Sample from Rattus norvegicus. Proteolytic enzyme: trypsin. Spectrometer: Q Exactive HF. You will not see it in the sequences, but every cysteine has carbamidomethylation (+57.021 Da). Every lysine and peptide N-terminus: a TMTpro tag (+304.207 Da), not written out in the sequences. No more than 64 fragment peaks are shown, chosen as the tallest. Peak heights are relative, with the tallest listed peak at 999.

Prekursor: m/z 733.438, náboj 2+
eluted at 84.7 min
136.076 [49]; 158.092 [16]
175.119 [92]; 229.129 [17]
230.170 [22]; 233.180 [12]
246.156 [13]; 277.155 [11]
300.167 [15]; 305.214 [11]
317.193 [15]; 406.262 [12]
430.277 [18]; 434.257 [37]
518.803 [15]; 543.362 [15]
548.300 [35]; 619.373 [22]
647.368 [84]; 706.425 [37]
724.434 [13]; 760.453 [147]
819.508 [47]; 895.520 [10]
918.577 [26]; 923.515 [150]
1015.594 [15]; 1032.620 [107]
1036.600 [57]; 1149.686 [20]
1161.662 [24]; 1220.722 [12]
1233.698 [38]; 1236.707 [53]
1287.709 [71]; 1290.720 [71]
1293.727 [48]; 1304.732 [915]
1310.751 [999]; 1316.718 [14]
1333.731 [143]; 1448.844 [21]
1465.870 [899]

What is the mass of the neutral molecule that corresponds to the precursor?
In daltons, 1464.861, from (m/z − 1.00728) × 2.

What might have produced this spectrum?
ENVIYILAAR
Posterior probability: 99%
Alternative assignments: none found

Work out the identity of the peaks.
imm(Y) = 136.076 | y1-NH3 = 158.092 | y1 = 175.119 | y2-NH3 = 229.129 | y2 = 246.156 | y3-NH3 = 300.167 | cleaved tag = 305.214 | y3 = 317.193 | a1 = 406.262 | y4 = 430.277 | b1 = 434.257 | y5 = 543.362 | b2 = 548.300 | a3 = 619.373 | b3 = 647.368 | y6 = 706.425 | prec-H2O²⁺ = 724.434 | b4 = 760.453 | y7 = 819.508 | a5 = 895.520 | y8 = 918.577 | b5 = 923.515 | y9-NH3 = 1015.594 | y9 = 1032.620 | b6 = 1036.600 | b7 = 1149.686 | b8 = 1220.722 | prec = 1465.870

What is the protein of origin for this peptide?
PHD finger protein 24 (Phf24, A0A8I6GMB9), residues 379 to 388.

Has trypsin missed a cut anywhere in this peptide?
Missed sites: 0.

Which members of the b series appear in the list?
b1, b2, b3, b4, b5, b6, b7 and b8.